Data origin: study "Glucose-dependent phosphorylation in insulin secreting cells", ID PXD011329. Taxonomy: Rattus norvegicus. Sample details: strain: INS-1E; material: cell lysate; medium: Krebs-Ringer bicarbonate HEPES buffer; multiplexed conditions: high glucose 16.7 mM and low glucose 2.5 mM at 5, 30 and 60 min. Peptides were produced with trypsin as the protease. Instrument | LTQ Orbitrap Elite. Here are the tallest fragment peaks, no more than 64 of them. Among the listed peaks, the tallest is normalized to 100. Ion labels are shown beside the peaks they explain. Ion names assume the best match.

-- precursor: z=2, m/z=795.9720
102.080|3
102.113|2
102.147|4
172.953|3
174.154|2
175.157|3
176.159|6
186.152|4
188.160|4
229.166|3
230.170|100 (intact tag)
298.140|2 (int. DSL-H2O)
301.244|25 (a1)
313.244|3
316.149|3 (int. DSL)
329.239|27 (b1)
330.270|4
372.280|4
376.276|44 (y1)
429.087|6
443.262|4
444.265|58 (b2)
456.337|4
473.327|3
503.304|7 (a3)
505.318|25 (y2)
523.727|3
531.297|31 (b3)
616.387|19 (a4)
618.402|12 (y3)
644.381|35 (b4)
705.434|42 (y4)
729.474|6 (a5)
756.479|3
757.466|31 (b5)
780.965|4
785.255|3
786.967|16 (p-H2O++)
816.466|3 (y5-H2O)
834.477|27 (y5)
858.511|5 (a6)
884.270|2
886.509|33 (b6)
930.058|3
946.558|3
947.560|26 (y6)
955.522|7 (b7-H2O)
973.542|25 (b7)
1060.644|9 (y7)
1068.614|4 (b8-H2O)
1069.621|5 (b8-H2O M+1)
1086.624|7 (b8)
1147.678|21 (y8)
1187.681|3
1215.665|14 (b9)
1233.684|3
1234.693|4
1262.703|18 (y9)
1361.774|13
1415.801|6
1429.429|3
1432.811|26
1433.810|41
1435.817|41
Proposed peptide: (tmt)-VDSLLESLEK(tmt) - 99%
Modified residues: a TMT 6/10/11-plex tag on the N-terminus and a TMT 6/10/11-plex tag on K10
Formula: C65[13C]8H125N13[15N]2O23
Error: +0.8 ppm
Backbone bonds with an ion: 9 of 9
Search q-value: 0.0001
Precursor neutral mass: 1589.929 Da